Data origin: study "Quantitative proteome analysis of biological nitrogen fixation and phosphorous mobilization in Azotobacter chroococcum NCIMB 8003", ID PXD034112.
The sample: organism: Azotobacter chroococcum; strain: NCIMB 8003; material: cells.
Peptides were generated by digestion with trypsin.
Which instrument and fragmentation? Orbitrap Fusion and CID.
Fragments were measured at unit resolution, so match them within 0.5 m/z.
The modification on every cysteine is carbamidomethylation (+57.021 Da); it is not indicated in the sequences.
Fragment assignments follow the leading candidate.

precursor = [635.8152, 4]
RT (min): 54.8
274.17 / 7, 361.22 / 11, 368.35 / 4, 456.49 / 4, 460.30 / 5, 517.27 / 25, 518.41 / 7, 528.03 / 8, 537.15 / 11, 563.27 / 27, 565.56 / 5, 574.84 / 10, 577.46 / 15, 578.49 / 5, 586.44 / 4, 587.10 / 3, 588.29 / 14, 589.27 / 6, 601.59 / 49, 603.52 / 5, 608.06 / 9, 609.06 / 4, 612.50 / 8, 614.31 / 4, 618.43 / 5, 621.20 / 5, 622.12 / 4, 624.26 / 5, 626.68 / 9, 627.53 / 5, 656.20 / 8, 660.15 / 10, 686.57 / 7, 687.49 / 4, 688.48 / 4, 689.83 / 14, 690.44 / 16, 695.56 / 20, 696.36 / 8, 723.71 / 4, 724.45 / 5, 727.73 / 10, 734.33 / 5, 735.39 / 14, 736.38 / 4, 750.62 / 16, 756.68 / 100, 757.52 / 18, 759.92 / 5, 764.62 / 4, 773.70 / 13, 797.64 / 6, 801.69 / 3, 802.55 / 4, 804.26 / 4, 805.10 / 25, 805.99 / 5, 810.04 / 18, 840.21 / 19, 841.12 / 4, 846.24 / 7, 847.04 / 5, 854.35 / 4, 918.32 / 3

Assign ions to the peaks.
840.21 [y8], 577.46 [y11²⁺], 756.68 [y14²⁺], 805.10 [y15²⁺], 537.15 [y15³⁺], 656.20 [y18³⁺], 689.83 [y19³⁺], 841.12 [y8 13C]

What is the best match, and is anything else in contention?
{"LCSLTMLLPHGYEGQGPEHSSAR": "99%"}

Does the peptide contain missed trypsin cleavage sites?
Zero.

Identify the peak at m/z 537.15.
The m/z 537.15 peak is y15³⁺, meaning the last 15 residues (PHGYEGQGPEHSSAR), charge 3+.

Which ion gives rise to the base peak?
m/z 756.68: y14²⁺, the last 14 residues (HGYEGQGPEHSSAR), charge 2+.